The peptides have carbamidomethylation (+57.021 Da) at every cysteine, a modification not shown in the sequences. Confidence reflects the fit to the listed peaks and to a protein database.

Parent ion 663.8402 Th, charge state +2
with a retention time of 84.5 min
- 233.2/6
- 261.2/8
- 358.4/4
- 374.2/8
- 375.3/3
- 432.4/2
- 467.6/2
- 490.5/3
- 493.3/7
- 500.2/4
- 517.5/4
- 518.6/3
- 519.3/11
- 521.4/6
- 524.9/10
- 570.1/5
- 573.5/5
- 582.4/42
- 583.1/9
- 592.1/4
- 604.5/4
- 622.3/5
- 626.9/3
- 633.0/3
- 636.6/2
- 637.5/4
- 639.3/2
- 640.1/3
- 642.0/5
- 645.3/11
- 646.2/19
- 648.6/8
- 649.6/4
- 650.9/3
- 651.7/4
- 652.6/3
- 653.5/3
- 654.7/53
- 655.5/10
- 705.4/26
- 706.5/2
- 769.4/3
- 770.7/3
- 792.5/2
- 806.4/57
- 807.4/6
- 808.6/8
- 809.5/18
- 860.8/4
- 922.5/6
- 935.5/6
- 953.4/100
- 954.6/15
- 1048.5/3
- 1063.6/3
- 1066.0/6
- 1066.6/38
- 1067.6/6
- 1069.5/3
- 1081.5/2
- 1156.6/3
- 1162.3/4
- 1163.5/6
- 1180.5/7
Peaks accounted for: 432.4 [y3 +WVK], 519.3 [y4 +S], 705.4 [y6 +GE], 806.4 [y7 +T], 953.4 [y8 +F], 1066.6 [y9 +I], 582.4 [y10^2 +P], 261.2 [b2 +YP], 374.2 [b3 +I], 521.4 [b4 +F], 622.3 [b5 +T], 808.6 [b7 +GE], 1081.5 [b9 +SW], 1180.5 [b10 +V], 935.5 [y8-18], 1048.5 [y9-18], 524.9 [y9-18^2], 604.5 [b5-18], 1063.6 [b9-18], 233.2 [a2], 493.3 [a4], 654.7 [parent-18^2], 706.5 [y6 isotope], 807.4 [y7 isotope], 954.6 [y8 isotope], 1067.6 [y9 isotope]
Sequence: YPIFTGESWVK, probability 99%
PTMs: none | Precursor error: +0.2 ppm | Share of listed intensity explained: 70% | Bond coverage: 9 of 10 | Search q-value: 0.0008 | Species: Saccharomyces cerevisiae | Neutral mass: 1325.666 Da | Stretches of unproven order: G6-E7

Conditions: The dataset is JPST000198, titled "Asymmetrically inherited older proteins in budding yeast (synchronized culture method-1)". Taxon: Saccharomyces cerevisiae. Alpha-factor G1 arrest, one synchronized cycle with stable isotope amino acid pulse labelling of new proteins, separation of mother and daughter cells, protein fractionation into up to 24 fractions, LC-MS/MS on LTQ Orbitrap. Experimental condition: material: daughter cells; treatment: alpha-factor synchronization; time: one cell cycle after G1 release; fraction: fraction 11. Enzyme: trypsin. The instrument in this experiment was LTQ Orbitrap. Fragments were measured at unit resolution, so match them within 0.5 m/z.